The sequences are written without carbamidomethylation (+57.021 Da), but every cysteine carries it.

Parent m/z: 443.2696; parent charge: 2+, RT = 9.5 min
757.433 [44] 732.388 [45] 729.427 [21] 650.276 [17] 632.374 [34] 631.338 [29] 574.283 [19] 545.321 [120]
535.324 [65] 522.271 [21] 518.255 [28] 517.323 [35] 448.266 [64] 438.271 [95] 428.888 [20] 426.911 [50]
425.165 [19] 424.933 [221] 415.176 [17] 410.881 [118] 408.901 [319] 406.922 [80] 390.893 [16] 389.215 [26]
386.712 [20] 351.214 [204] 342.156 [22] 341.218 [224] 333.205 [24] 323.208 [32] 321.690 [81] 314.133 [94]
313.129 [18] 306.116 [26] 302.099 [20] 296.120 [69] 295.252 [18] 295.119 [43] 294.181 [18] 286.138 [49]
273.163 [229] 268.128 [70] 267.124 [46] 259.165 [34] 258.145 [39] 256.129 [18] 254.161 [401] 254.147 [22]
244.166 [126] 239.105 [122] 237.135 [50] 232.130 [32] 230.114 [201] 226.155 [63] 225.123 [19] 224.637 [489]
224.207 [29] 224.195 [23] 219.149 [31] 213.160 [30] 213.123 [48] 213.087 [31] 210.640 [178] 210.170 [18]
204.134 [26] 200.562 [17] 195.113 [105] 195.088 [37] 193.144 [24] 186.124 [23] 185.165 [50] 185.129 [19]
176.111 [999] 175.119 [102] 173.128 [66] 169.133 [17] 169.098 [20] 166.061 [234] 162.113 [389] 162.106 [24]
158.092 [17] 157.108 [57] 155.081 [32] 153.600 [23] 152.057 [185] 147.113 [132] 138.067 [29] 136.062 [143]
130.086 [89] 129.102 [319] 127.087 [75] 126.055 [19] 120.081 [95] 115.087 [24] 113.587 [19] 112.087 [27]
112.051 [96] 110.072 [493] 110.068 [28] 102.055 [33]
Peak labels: 147.11: y1; 244.17: y2; 341.22: y3; 438.27: y4; 535.32: y5; 632.37: y6; 729.43: y7; 254.16: b2; 351.21: b3; 448.27: b4; 224.64: b4 2+; 545.32: b5; 273.16: b5 2+; 321.69: b6 2+; 129.10: y1-H2O; 130.09: y1-NH3; 226.16: y2-H2O; 323.21: y3-H2O; 237.14: b2-NH3; 333.21: b3-H2O; 517.32: a5; 112.09: immonium R-NH3
Leading candidate: RPPPPPPK
Est. probability: 0.99
Modifications: none | Elemental formula: C42H68N12O9 | Precursor mass error: +1.6 ppm | Precursor neutral mass: 884.525 Da

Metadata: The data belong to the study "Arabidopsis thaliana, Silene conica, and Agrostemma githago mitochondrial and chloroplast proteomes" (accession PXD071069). enzyme=trypsin. MS/MS on Q Exactive HF, fragmentation by HCD.